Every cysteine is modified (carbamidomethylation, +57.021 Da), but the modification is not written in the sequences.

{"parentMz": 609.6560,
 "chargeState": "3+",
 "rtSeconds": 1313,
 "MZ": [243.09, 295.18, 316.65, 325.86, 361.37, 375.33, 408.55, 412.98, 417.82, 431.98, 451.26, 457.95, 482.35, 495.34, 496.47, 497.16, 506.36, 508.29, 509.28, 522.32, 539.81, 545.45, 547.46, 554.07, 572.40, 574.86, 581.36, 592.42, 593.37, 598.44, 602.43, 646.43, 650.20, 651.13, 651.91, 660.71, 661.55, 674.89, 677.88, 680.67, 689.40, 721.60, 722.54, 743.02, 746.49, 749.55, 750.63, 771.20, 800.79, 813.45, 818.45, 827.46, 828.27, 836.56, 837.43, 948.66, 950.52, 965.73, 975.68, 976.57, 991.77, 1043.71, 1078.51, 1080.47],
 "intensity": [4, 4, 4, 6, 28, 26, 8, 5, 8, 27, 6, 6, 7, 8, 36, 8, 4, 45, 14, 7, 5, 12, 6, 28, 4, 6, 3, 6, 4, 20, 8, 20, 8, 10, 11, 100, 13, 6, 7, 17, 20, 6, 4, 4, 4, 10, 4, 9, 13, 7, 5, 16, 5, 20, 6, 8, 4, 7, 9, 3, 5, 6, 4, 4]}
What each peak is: 361.37 y6^2 | 375.33 b6^2 | 431.98 b7^2 | 451.26 y3 | 496.47 b8^2 | 508.29 y4 | 509.28 y4 iso1 | 539.81 y9^2 | 554.07 b9^2 | 660.71 b11^2 | 749.55 b6 | 750.63 b6 iso1 | 800.79 y13^2 | 836.56 y7 | 837.43 y7 iso1 | 965.73 y8 | 991.77 b8 | 1078.51 y9
First choice: NIRHEVLEDNVGYLR, 99%
PTMs: none
Bond coverage: 7 of 14

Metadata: Species sampled: Rattus norvegicus. Digestion protease: trypsin. Analysis was carried out on LTQ Orbitrap Velos. Low-resolution MS/MS; allow 0.5 m/z on fragment masses.